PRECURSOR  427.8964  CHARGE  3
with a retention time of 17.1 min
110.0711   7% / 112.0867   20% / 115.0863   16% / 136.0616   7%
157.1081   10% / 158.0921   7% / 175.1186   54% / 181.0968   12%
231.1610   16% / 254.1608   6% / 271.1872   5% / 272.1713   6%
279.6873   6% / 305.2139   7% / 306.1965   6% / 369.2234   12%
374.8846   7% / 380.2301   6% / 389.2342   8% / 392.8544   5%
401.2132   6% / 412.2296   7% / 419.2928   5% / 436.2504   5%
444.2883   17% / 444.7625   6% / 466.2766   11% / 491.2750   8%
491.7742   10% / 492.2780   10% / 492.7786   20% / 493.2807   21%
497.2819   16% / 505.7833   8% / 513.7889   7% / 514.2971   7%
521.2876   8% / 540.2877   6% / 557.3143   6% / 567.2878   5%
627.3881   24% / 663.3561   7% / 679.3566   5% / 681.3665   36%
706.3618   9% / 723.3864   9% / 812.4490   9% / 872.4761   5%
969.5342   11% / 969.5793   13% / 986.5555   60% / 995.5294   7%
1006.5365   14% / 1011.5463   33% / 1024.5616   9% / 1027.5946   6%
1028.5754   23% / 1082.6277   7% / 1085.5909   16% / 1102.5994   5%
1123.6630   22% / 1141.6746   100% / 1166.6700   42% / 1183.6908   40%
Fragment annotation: 112.09 -> Imm-R-NH3, 157.11 -> y1-H2O, 158.09 -> y1-NH3, 175.12 -> y1, 231.16 -> b1++, 279.69 -> b2++, 305.21 -> intact tag, 540.29 -> y4-NH3, 557.31 -> y4, 627.39 -> b3-H3PO4, 723.39 -> y6-H3PO4
Call: (tmtpro)-RPS(ph)PERR (0.90)
Chemical formula: C44[13C]7H90N17[15N]2O17P
Calculated mass: 1280.6675 Da
Mass error: -0.1 ppm
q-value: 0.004
Observed mass: 1280.667 Da

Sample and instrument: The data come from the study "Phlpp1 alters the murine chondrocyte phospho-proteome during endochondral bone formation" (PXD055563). This one is from Mus musculus. Experimental condition: material: chondrocytes; extract: phosphopeptide enriched (Fe-NTA); fraction: 12. Cleaved with trypsin. For these measurements the instrument was Orbitrap Fusion Lumos.